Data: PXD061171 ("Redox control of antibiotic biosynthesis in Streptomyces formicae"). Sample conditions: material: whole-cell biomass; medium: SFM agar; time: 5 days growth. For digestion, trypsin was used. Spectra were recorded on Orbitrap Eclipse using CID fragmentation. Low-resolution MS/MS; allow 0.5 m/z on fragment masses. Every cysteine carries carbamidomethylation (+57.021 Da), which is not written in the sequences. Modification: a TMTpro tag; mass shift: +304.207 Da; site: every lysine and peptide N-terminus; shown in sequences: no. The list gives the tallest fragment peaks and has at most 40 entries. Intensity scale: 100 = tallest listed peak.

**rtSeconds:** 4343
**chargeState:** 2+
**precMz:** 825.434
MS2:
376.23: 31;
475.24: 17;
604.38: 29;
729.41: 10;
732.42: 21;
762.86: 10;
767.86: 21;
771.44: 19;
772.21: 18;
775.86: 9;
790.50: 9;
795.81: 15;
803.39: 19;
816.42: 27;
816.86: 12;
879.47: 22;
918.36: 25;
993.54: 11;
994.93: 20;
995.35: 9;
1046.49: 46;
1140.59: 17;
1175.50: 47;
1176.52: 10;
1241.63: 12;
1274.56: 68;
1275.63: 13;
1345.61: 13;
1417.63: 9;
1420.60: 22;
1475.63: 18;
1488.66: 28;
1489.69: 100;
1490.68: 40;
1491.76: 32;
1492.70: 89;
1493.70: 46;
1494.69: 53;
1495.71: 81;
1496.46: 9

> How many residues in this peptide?
12 residues.

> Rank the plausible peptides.
1) AVEQFGGFTYAR	secure

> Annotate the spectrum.
  376.23 b1
  475.24 b2
  604.38 b3
  732.42 b4
  771.44 y7
  816.42 precursor-H2O^2+
  879.47 b5
  918.36 y8
  993.54 b7
  1046.49 y9
  1140.59 b8
  1175.50 y10
  1176.52 y10 iso1
  1241.63 b9
  1274.56 y11
  1275.63 y11 iso1
  1475.63 b11